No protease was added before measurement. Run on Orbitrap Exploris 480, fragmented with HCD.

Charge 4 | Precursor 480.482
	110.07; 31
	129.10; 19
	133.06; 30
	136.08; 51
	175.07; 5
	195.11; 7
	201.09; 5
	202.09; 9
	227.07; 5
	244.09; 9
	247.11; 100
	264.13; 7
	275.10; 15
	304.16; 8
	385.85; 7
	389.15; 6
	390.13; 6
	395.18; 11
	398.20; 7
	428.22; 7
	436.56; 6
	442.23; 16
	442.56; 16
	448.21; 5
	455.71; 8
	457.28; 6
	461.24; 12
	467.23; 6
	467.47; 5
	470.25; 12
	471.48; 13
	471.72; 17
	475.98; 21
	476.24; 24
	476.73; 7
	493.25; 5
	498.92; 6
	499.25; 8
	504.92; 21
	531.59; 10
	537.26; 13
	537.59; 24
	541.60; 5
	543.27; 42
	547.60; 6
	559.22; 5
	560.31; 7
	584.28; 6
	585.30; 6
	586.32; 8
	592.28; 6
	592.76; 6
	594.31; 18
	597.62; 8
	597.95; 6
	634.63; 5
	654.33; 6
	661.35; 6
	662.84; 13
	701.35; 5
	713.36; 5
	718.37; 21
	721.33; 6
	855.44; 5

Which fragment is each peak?
imm Y	136.08
y15^3	543.27
imm H	110.07
y1	133.06
parent-H2O^4 13C	476.24
y7	718.37
y14^3	504.92
parent-H2O^4	475.98
y11^2	594.31
y12^3 13C	442.56
y12^3	442.23
b2-NH3	275.10
y12^2	662.84
int(HGKF)	470.25
y4	461.24
y2-H2O	244.09
y16^3	597.62
y5	560.31
a2	264.13
y8^2	428.22
b10-NH3^2	592.76
b3-NH3	390.13
y6	661.35
b13-NH3^2	721.33
y12-NH3^2	654.33
b3-H2O	389.15
y7-NH3	701.35
y13^2	713.36
y9-NH3^2	493.25
int(AE)	201.09

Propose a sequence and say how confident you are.
QYDSTHGKFHGTVKAEN
Match probability: 99%

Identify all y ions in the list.
y1, y4, y5, y6, y7, y8, y11, y12, y13, y14, y15 and y16.